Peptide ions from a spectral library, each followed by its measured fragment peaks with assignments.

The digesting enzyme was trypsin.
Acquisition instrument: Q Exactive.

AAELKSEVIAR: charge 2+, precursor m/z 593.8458
102.056	20	immonium E
115.087	36	a2+
116.071	3	?
120.081	6	?
129.103	75	?
130.087	2	?
136.076	6	?
143.082	59	b2+
147.113	4	?
158.093	5	y1-NH3+
175.119	32	y1+
183.076	5	AE-H2O internal
200.103	2	?
201.087	8	AE internal
215.140	7	?
217.083	7	SE internal
229.130	4	y2-NH3+
239.095	7	?
242.186	8	LK internal
246.156	5	y2+
272.125	39	b3+
285.011	22	?
299.063	9	?
316.152	10	SEV internal
342.213	2	y3-NH3+
355.071	17	?
359.239	5	y3+
458.313	17	y4+
487.252	5	?
543.328	3	?
587.353	14	y5+
674.385	100	y6+
769.418	3	?
785.458	4	y7-NH3+
802.480	70	y7+
915.562	25	y8+
1026.598	6	y9-H2O+
1044.603	10	y9+
1115.642	6	y10+
1185.678	17	?
Confidence: 0.99

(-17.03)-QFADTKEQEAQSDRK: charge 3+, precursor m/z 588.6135
101.070	22	immonium Q
102.055	18	immonium E
110.072	10	?
120.081	54	immonium F
129.066	6	?
129.103	100	y1-H2O+
130.086	12	y1-NH3+
136.076	11	?
141.066	5	?
147.113	17	y1+
159.077	12	?
175.119	20	?
212.139	6	TK-H2O internal
217.082	9	DT internal
230.150	14	TK internal
231.114	55	a2+
240.098	16	?
303.214	31	y2+
330.144	8	b3+
377.180	12	?
444.126	5	?
456.210	6	?
505.278	45	y4+
517.209	17	?
546.218	7	b5+
609.805	6	y10++
616.305	7	y5-NH3+
633.335	42	y5+
704.370	39	y6+
767.329	6	?
785.346	6	b7-H2O+
802.356	6	?
816.385	7	y7-NH3+
820.375	5	?
833.404	20	y7+
961.454	8	y8+
1055.500	5	?
1073.482	6	y9-NH3+
1090.526	6	y9+
1319.651	15	y11+
Confidence: 0.99

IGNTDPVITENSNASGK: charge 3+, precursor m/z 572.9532
101.070	14	?
102.056	18	immonium E
129.103	27	y1-H2O+
136.076	24	?
147.113	16	y1+
169.134	47	PV-CO internal
171.113	13	b2+
175.119	38	?
183.113	14	?
187.144	100	IT-CO internal
197.129	61	PV internal
202.083	17	NS internal
203.103	24	TE-CO internal
204.135	25	y2+
213.087	14	DP internal
215.140	37	IT internal
216.098	15	NT internal
231.098	17	TE internal
273.119	15	GNT internal
285.229	13	?
291.167	44	y3+
310.214	20	PVI internal
343.137	15	?
362.204	33	y4+
388.147	16	GNTD internal
476.247	16	y5+
483.222	17	b5-H2O+
501.232	45	b5+
563.280	37	y6+
598.282	19	b6+
660.298	19	y7-NH3+
677.321	54	y7+
697.349	74	b7+
727.380	20	?
806.362	26	y8+
907.412	49	y9+
1020.493	13	y10+
1228.608	37	?
1391.667	59	?
1504.755	61	?
Confidence: 0.99

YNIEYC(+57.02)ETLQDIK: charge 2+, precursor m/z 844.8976
102.056	3	immonium E
129.102	10	y1-H2O+
130.086	5	y1-NH3+
133.043	5	immonium C(cam)
136.076	100	immonium Y
147.113	15	y1+
181.098	3	?
200.140	10	NI-CO internal
215.139	7	TL internal
228.134	6	NI internal
233.093	27	?
243.133	10	IE internal
244.093	6	QD internal
250.119	9	a2+
260.197	11	y2+
261.087	18	b2-NH3+
278.114	88	b2+
290.081	7	C(+57.02)E internal
324.101	3	YC(+57.02) internal
346.177	10	?
357.177	13	NIE internal
373.117	6	C(+57.02)ET-H2O internal
375.223	9	y3+
391.128	8	C(+57.02)ET internal
391.198	8	b3+
435.133	6	EYC(+57.02)-H2O internal
453.142	4	EYC(+57.02) internal
458.220	4	?
486.257	5	y4-NH3+
503.281	9	y4+
616.365	7	y5+
717.412	10	y6+
747.291	3	?
873.477	8	?
974.526	4	?
1006.498	12	y8+
1007.412	3	?
1169.537	10	y9+
1298.574	9	?
1411.673	3	y11+
Confidence: 0.99